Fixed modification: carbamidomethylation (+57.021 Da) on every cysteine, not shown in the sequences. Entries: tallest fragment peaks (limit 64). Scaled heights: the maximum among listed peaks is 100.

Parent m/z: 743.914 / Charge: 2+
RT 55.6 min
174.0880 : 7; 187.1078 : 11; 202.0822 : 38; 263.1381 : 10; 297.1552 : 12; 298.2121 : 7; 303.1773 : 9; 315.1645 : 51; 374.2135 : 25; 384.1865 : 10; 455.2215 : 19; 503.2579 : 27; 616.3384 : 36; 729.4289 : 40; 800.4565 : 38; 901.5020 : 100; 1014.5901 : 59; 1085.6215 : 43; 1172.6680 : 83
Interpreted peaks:
m/z 174.0880: a2
m/z 202.0822: b2
m/z 297.1552: b3-H2O
m/z 298.2121: ALL internal
m/z 303.1773: y3
m/z 315.1645: b3
m/z 374.2135: y4
m/z 384.1865: b4-H2O
m/z 455.2215: b5-H2O
m/z 503.2579: y5
m/z 616.3384: y6
m/z 729.4289: y7
m/z 800.4565: y8
m/z 901.5020: y9
m/z 1014.5901: y10
m/z 1085.6215: y11
m/z 1172.6680: y12
Match: NSLSAITALLEAGAR
Match probability: 99%
Other possibilities: nothing close
Modified residues: none; Residues whose order the peaks leave open: N1-S2, G13-R15

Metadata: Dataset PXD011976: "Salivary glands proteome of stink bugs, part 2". The sample was taken from Nezara viridula. Experimental condition: material: salivary glands; sex and stage: mature female; extract: soluble protein extract, trypsin digest. The protein sample was treated with trypsin for digestion. Measurements were performed with Q Exactive Plus as the instrument.